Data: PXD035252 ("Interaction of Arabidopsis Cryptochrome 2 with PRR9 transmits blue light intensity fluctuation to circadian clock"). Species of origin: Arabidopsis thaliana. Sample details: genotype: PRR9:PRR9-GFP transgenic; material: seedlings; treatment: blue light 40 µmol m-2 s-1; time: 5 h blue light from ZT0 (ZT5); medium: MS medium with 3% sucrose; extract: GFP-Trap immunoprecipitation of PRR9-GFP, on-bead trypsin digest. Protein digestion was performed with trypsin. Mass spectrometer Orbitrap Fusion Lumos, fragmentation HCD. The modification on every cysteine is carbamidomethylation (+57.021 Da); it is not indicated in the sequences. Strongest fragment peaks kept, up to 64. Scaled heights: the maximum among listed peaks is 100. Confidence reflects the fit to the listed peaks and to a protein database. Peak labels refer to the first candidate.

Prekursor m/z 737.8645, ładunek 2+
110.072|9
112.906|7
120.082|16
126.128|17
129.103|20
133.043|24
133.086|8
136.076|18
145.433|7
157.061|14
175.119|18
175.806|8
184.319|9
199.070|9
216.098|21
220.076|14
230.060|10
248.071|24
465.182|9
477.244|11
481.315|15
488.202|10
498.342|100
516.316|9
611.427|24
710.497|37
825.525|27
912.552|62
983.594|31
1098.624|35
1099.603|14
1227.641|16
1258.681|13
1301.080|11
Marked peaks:
a1	133.043
y1	175.119
a2	220.076
b2-H2O	230.060
b2	248.071
y4-NH3	481.315
y4	498.342
y5	611.427
y6	710.497
y7	825.525
y8	912.552
y9	983.594
y10	1098.624
Proposed peptide: CSEDASDVIPIIR (0.99)
Chemical formula: C61H103N17O23S; Precursor error: +0.7 ppm; Matched intensity: 62%; Cleavages seen: 9 of 12; Neutral mass: 1473.714 Da; Stretches of unproven order: C1-S2, P10-I12